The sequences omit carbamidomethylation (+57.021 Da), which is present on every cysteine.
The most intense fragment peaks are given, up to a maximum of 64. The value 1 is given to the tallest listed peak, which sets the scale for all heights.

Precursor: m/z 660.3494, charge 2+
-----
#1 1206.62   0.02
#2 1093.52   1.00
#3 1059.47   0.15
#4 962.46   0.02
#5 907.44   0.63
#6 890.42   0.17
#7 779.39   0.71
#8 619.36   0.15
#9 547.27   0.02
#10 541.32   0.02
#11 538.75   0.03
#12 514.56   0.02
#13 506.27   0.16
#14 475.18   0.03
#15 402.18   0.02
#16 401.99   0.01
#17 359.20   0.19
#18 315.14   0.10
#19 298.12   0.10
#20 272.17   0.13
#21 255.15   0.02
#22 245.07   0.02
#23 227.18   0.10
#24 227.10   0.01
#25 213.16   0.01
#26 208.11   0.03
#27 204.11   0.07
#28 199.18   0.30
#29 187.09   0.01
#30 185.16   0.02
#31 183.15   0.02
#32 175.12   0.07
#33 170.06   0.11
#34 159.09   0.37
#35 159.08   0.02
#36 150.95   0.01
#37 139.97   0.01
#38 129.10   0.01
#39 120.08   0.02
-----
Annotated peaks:
imm. F: 120.08
imm. W: 159.09
y1: 175.12
a2: 199.18
b2: 227.18
y2-NH3: 255.15
y2: 272.17
WQ internal: 315.14
y3: 359.20
QCL internal: 402.18
WQC internal: 475.18
y4: 506.27
y8-NH3^2: 538.75
y8^2: 547.27
y5: 619.36
y6: 779.39
y7-NH3: 890.42
y7: 907.44
y8: 1093.52
y9: 1206.62
Potential peptides:
1. LIWQCLFSPR [99%]
Modified residues: only the fixed ones
Molecular formula: C62H94N16O14S
Calculated monoisotopic mass: 1318.6856 Da
Precursor error: -1.0 ppm
Intensity explained: 86%
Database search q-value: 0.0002
From protein: Protein ABHD16A isoform X1 (LOC113499751, A0A7E5W6I0)
Protein's organism: Trichoplusia ni

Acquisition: Organisms in this study: Spodoptera frugiperda and Trichoplusia ni. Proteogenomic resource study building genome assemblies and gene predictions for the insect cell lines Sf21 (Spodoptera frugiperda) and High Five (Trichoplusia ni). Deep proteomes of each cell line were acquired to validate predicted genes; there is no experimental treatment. Experimental condition: strain: High Five; material: cells; extract: tryptic peptides, high pH reversed-phase prefractionated; method: MaxQuant Andromeda peak list, HCD FTMS. Proteolytic enzyme: trypsin. Note that fragments of known charge are reported as if singly charged.